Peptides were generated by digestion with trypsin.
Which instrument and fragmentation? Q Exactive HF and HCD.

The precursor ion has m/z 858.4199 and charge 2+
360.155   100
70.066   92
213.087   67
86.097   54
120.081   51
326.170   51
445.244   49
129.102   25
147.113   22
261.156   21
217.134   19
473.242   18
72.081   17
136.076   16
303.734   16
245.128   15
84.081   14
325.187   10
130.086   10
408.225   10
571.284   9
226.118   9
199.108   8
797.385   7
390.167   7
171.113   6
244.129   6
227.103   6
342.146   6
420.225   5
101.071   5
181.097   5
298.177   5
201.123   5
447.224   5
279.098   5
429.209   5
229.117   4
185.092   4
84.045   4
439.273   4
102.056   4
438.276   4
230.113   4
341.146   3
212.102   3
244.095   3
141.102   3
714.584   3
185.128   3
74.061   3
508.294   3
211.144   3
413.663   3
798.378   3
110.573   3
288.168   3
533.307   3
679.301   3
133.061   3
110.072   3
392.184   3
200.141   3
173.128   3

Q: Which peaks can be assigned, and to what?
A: y1 +K = 147.113; y2 +N = 261.156; y3 +F = 408.225; y4 +Y = 571.284; y6 +PE = 797.385; b2 +FP = 245.128; b3 +D = 360.155; b4 +L = 473.242; y1-18 = 129.102; y1-17 = 130.086; y2-17 = 244.129; b3-18 = 342.146; a2 = 217.134; a4 = 445.244; internal PT-28 = 171.113; internal PT-18 = 181.097; internal PD-28 = 185.092; internal PT = 199.108; internal DL-28 = 201.123; internal LP = 211.144; internal PD = 213.087; internal PE = 227.103; internal DL = 229.117; internal PDL = 326.170; internal PEY = 390.167; internal PTFT = 447.224; imm(P) = 70.066; imm(T) = 74.061; imm(E-18) = 84.045; imm(K-17) = 84.081; imm(L/I) = 86.097; imm(E) = 102.056; imm(F) = 120.081; imm(Y) = 136.076

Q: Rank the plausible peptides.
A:
#1 FPDLPTFTPEYFNK, very high, 99%

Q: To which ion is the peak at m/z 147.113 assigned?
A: The signal at m/z 147.113 corresponds to y1, namely the last residue (K), charge 1+.

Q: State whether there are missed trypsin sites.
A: It has none.